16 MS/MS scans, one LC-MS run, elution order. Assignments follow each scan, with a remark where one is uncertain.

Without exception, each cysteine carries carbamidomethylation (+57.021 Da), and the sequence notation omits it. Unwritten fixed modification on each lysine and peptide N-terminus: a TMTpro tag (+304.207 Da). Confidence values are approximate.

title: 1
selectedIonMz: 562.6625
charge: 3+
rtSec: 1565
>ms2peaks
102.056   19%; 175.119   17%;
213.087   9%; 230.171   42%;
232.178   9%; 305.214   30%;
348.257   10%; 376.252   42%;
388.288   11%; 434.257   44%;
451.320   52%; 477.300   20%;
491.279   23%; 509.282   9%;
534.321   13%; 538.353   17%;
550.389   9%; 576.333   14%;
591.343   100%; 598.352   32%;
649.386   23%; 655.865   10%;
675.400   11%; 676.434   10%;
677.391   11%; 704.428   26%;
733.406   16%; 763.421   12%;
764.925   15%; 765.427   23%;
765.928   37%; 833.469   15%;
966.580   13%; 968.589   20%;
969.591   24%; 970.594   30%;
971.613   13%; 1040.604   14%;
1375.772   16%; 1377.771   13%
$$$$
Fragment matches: 175.119: y1 | 598.352: y8 2+ | 655.865: y9 2+ | 376.252: b1 | 491.279: b2 | 348.257: a1 | 102.056: Imm-E | 305.214: intact tag
Best candidate: AN[+0.9840]GETISTKR (25%)

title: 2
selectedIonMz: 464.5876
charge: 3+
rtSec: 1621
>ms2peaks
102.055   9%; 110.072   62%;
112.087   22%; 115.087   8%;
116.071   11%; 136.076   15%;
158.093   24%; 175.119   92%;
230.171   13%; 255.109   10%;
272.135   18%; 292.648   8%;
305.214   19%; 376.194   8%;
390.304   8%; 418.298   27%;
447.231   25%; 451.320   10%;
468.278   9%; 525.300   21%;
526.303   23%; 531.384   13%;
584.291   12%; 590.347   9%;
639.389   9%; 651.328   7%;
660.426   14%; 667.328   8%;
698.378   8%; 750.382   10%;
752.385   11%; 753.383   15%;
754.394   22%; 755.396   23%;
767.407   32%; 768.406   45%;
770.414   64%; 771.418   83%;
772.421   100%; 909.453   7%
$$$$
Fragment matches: 175.119: y1 | 376.194: y3 | 447.231: y4 | 584.291: y5 | 292.648: y5 2+ | 418.298: b1 | 531.384: b2 | 660.426: b3 | 158.093: y1-NH3 | 667.328: y6-CH4SO | 909.453: y8-CH4SO | 390.304: a1 | 102.055: Imm-E | 110.072: Imm-H | 112.087: Imm-R-NH3 | 305.214: intact tag
Best candidate: LLEM[+15.9949]HANSR via the M+1 peak (99%)
Theoretical neutral mass: 1389.7359 Da
Backbone bonds with an ion: 7 of 8

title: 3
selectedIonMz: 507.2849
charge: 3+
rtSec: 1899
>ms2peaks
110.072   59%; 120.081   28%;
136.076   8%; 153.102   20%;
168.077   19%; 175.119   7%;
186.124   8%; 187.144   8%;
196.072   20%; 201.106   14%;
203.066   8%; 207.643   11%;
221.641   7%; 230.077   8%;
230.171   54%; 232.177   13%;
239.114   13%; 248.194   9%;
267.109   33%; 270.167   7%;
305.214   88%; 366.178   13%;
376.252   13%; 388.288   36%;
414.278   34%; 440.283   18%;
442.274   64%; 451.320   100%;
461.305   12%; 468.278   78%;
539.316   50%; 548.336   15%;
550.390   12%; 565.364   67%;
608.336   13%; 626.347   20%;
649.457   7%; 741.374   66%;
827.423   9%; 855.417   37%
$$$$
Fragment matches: 451.320: y1 | 565.364: y2 | 468.278: b1 | 539.316: b2 | 626.347: b3 | 741.374: b4 | 855.417: b5 | 548.336: y2-NH3 | 608.336: b3-H2O | 440.283: a1 | 827.423: a5 | 203.066: int(SD) | 230.077: int(DN) | 136.076: Imm-Y | 305.214: intact tag
Best candidate: YASDNVNK via the M+1 peak (99%)
Theoretical neutral mass: 1517.8335 Da
Backbone bonds with an ion: 7 of 7

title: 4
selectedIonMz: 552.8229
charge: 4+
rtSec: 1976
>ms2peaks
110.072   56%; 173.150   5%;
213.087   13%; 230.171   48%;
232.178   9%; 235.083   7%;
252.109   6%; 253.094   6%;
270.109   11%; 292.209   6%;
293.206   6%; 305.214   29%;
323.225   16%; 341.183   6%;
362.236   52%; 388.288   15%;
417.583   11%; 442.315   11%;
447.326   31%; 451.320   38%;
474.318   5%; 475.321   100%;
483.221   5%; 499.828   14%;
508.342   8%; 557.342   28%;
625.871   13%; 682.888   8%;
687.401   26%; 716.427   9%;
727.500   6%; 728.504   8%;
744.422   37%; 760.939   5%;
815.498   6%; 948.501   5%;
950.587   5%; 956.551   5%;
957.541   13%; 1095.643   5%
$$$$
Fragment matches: 451.320: y1 | 442.315: y2 2+ | 499.828: y3 2+ | 557.342: y4 2+ | 625.871: y5 2+ | 417.583: y5 3+ | 682.888: y6 2+ | 760.939: y8 2+ | 362.236: b1 | 475.321: b2 | 687.401: b4 | 744.422: b5 | 957.541: b7 | 447.326: a2 | 716.427: a5 | 213.087: int(PN[+0.9840]) | 252.109: int(NH) | 253.094: int(HD) | 270.109: int(PN[+0.9840]G) | 483.221: int(PN[+0.9840]GVN) | 110.072: Imm-H | 305.214: intact tag
Best candidate: GLPN[+0.9840]GVNHDDKK via the M+1 peak (90%)
Theoretical neutral mass: 2206.2528 Da
Backbone bonds with an ion: 10 of 11

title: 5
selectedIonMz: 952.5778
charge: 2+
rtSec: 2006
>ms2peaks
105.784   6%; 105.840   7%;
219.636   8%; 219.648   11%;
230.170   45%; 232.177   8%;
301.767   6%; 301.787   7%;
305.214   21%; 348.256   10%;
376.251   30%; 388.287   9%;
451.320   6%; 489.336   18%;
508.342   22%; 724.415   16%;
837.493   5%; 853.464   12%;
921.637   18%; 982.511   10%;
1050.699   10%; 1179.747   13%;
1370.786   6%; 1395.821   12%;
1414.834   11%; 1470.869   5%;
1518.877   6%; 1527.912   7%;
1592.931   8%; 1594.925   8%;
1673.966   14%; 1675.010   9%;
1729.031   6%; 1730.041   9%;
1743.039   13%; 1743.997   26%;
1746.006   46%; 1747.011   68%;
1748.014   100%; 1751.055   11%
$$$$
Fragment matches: 451.320: y1 | 508.342: y2 | 724.415: y4 | 853.464: y5 | 982.511: y6 | 1527.912: y8 | 376.251: b1 | 489.336: b2 | 921.637: b3 | 1050.699: b4 | 1395.821: b7 | 348.256: a1 | 305.214: intact tag
Best candidate: AIKEESEGK via the M+1 peak (99%)
Theoretical neutral mass: 1902.1244 Da
Backbone bonds with an ion: 7 of 8

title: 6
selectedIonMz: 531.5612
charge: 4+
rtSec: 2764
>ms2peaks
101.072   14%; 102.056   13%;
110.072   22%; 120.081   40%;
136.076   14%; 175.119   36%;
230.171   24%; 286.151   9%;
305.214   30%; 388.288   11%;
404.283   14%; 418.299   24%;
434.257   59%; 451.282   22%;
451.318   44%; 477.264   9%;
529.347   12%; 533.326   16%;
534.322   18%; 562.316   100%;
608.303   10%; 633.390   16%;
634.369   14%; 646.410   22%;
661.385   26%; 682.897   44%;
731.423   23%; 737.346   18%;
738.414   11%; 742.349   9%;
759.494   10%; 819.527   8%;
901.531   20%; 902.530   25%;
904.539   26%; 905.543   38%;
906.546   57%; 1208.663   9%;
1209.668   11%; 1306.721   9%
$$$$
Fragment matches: 451.318: y1 | 819.527: y5 | 634.369: y8 2+ | 682.897: y9 2+ | 731.423: y10 2+ | 434.257: b1 | 562.316: b2 | 661.385: b3 | 534.322: a2 | 633.390: a3 | 101.072: Imm-Q | 102.056: Imm-E | 136.076: Imm-Y | 305.214: intact tag
Best candidate: EQVPPYERPALSK via the M+1 peak (99%)
Theoretical neutral mass: 2121.2079 Da
Backbone bonds with an ion: 7 of 12

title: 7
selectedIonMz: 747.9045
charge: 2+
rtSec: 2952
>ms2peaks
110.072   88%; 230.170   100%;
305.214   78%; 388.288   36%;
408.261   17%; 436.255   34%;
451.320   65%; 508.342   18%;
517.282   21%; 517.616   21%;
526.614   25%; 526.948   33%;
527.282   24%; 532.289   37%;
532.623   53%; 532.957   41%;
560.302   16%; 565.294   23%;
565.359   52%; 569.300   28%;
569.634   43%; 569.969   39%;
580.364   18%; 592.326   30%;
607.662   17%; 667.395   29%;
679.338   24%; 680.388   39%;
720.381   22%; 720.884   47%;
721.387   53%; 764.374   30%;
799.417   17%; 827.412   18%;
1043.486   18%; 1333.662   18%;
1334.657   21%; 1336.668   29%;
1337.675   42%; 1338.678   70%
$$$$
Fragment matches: 451.320: y1 | 580.364: y2 | 667.395: y3 | 436.255: b1 | 565.294: b2 | 679.338: b3 | 408.261: a1 | 305.214: intact tag
Best candidate: MENFSEK via the M+2 peak (75%)

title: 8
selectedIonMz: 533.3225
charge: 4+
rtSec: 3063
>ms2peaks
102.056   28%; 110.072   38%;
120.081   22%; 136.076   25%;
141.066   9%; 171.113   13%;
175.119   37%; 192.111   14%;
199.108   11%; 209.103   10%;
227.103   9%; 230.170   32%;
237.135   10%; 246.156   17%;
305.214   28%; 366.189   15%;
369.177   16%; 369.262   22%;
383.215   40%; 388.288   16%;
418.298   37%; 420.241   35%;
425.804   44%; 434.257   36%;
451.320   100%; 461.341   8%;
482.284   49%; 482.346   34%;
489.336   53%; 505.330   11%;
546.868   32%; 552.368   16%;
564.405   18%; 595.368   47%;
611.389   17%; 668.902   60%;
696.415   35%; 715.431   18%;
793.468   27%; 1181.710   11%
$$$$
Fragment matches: 175.119: y1 | 246.156: y2 | 383.215: y3 | 192.111: y3 2+ | 482.284: y4 | 595.368: y5 | 696.415: y6 | 793.468: y7 | 369.262: b1 2+ | 425.804: b2 2+ | 482.346: b3 2+ | 546.868: b4 2+ | 611.389: b5 2+ | 668.902: b6 2+ | 366.189: y3-NH3 | 171.113: int(PT-CO) | 199.108: int(PT) | 209.103: int(HA) | 237.135: int(VH) | 102.056: Imm-E | 110.072: Imm-H | 305.214: intact tag
Best candidate: KLLEEDPTLVHAR via the M+1 peak (99%)
Theoretical neutral mass: 2128.2501 Da
Backbone bonds with an ion: 12 of 12

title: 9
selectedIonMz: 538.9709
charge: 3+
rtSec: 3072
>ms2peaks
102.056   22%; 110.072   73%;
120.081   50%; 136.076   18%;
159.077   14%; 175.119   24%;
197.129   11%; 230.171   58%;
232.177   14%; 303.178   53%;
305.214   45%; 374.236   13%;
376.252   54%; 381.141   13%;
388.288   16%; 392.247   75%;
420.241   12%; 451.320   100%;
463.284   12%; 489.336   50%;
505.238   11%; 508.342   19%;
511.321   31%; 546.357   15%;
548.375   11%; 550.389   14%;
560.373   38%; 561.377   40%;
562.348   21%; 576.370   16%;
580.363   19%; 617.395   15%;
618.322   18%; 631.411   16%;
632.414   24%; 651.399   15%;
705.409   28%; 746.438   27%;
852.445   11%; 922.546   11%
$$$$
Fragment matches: 175.119: y1 | 303.178: y2 | 505.238: y4 | 618.322: y5 | 376.252: b1 | 489.336: b2 | 546.357: b3 | 617.395: b4 | 746.438: b5 | 102.056: Imm-E | 110.072: Imm-H | 305.214: intact tag
Best candidate: ALGAELHLSDQR via the M+1 peak (99%)
Theoretical neutral mass: 1612.8858 Da
Backbone bonds with an ion: 9 of 11

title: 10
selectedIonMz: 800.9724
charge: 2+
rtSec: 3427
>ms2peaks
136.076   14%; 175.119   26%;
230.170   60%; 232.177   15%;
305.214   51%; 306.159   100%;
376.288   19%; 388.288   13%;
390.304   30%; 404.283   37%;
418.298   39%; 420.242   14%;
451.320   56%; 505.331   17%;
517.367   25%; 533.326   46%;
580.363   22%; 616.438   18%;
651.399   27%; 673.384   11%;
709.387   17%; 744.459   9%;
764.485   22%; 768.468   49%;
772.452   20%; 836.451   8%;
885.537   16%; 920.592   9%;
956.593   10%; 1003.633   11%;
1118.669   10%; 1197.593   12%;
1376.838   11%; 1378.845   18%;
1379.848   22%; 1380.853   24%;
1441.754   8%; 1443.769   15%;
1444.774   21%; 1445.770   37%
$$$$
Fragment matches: 451.320: y1 | 580.363: y2 | 651.399: y3 | 764.485: y4 | 418.298: b1 | 533.326: b2 | 836.451: b5 | 673.384: b4-CH4SO | 772.452: b5-CH4SO | 885.537: b6-CH4SO | 390.304: a1 | 505.331: a2 | 768.468: prec-CH4SO 2+ | 305.214: intact tag
Best candidate: IDM[+15.9949]GVLAEK via the M+1 peak (99%)
Theoretical neutral mass: 1598.9199 Da
Backbone bonds with an ion: 6 of 8

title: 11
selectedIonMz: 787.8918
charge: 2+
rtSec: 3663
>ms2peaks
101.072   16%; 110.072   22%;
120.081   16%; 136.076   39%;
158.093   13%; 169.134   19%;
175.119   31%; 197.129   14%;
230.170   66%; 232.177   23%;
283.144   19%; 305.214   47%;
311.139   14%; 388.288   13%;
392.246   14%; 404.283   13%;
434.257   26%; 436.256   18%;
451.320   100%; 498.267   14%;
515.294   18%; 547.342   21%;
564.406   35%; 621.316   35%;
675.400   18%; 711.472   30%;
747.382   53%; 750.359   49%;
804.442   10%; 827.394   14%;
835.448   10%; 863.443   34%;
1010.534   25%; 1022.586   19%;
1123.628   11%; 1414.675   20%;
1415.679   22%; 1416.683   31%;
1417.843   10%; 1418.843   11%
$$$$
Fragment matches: 175.119: y1 | 515.294: y5 | 747.382: y7 | 436.256: b1 | 827.394: b4 | 158.093: y1-NH3 | 498.267: y5-NH3 | 120.081: Imm-F | 305.214: intact tag
Best candidate: MFEDTMPVSGR via the M+1 peak (75%)

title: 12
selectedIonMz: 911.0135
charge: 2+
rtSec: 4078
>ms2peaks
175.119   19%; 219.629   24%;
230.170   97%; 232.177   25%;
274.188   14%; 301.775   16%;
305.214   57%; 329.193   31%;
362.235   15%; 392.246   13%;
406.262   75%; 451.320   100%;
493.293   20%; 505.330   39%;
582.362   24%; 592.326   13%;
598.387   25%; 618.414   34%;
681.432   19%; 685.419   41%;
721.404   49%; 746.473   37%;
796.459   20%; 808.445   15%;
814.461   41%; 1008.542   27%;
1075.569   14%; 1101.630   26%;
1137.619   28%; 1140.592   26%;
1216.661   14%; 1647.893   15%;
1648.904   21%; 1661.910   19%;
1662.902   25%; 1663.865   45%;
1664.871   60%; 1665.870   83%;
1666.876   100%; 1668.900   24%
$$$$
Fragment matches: 451.320: y1 | 582.362: y2 | 681.432: y3 | 796.459: y4 | 406.262: b1 | 505.330: b2 | 618.414: b3 | 746.473: b4 | 305.214: intact tag
Best candidate: TVLQYDDVMK via the M+1 peak (99%)
Theoretical neutral mass: 1819.0047 Da
Backbone bonds with an ion: 8 of 9

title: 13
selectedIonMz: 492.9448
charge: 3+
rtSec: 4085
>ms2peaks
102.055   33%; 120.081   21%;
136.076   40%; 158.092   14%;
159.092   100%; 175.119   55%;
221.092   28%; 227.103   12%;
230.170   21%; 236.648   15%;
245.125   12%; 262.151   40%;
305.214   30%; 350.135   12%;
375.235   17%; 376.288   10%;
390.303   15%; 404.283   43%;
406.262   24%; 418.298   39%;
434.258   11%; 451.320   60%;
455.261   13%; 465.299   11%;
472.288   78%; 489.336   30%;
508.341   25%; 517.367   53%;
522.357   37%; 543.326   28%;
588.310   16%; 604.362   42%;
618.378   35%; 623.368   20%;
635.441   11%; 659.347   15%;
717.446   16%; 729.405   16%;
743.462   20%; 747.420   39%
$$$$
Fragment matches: 175.119: y1 | 375.235: y3 | 472.288: y4 | 236.648: y4 2+ | 543.326: y5 | 729.405: y6 | 418.298: b1 | 489.336: b2 | 618.378: b3 | 747.420: b4 | 158.092: y1-NH3 | 455.261: y4-NH3 | 390.303: a1 | 102.055: Imm-E | 159.092: Imm-W | 305.214: intact tag
Best candidate: IAEEWAPSIR via the M+1 peak (99%)
Theoretical neutral mass: 1474.8105 Da
Backbone bonds with an ion: 8 of 9

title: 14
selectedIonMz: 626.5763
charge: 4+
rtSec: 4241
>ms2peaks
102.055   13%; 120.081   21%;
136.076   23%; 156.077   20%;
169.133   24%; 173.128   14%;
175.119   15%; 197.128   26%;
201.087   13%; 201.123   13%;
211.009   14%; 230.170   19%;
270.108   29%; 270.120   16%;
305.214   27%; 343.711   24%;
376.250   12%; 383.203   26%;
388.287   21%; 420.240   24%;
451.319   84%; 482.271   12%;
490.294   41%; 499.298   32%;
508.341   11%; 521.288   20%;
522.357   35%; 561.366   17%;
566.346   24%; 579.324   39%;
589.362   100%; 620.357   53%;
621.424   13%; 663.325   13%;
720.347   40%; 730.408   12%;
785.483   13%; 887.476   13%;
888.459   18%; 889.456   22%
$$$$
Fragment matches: 451.319: y1 | 566.346: y2 | 663.325: b3 | 720.347: b4 | 102.055: Imm-E | 305.214: intact tag
Best candidate: NEDGVSIAALCLM[+15.9949]NQDK via the M+1 peak (65%)

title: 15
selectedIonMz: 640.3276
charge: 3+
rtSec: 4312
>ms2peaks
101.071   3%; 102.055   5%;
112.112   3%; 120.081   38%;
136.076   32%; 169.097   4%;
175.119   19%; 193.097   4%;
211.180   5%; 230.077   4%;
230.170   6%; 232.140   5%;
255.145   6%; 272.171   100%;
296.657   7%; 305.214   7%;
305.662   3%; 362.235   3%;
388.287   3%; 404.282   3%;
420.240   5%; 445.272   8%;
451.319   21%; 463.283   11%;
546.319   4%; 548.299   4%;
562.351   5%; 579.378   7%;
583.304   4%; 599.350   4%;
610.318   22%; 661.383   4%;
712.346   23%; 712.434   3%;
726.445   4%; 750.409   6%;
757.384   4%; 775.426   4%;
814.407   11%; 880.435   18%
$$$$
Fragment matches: 175.119: y1 | 272.171: y2 | 599.350: y5 | 712.434: y6 | 362.235: b1 | 463.283: b2 | 610.318: b3 | 757.384: b4 | 814.407: b5 | 255.145: y2-NH3 | 445.272: b2-H2O | 546.319: b3-CH4SO | 750.409: b5-CH4SO | 230.077: int(ND) | 120.081: Imm-F | 136.076: Imm-Y | 305.214: intact tag
Best candidate: GTM[+15.9949]FGYNDLIVDPR via the M+1 peak (95%); or GTM[+15.9949]FGYN[+0.9840]DLIVDPR (5%)
A deamidated peptide is hard to tell from a heavier isotope of the unmodified one.
Theoretical neutral mass: 1916.9627 Da
Backbone bonds with an ion: 9 of 13

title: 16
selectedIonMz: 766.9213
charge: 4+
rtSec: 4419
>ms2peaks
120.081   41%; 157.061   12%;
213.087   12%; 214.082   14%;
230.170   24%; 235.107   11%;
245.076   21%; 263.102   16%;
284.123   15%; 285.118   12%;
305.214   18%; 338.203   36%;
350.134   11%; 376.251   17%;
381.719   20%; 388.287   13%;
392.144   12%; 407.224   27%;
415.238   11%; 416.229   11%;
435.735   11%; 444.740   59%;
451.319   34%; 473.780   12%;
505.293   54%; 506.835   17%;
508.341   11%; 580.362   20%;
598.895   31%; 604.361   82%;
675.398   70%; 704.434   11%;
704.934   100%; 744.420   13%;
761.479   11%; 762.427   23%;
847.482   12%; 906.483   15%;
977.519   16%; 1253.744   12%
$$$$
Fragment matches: 451.319: y1 | 580.362: y2 | 506.835: y3 2+ | 598.895: y5 2+ | 704.934: y7 2+ | 761.479: y8 2+ | 376.251: b1 | 505.293: b2 | 604.361: b3 | 675.398: b4 | 762.427: b5 | 906.483: b7 | 977.519: b8 | 744.420: b5-H2O | 213.087: int(PD) | 235.107: int(SF) | 245.076: int(DE) | 263.102: int(FD) | 284.123: int(PDA) | 350.134: int(SFD) | 392.144: int(FDE) | 120.081: Imm-F | 305.214: intact tag
Best candidate: AEVASSGASSFDELPDALKEK via the M+1 peak (99%)
Theoretical neutral mass: 3062.6593 Da
Backbone bonds with an ion: 13 of 20

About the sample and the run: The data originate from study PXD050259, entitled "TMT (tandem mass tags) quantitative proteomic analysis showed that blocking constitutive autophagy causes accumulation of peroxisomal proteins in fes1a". Taxon: Arabidopsis thaliana. Nine-day-old seedlings were lysed in SDT buffer, digested with trypsin by FASP, and 100 µg peptides per sample were TMT-labelled. The pooled peptides were fractionated and analysed by LC-MS/MS on a Q Exactive HF. Experimental condition: material: seedlings; medium: MS solid medium. Cleavage enzyme: trypsin. Acquired on Q Exactive HF with HCD.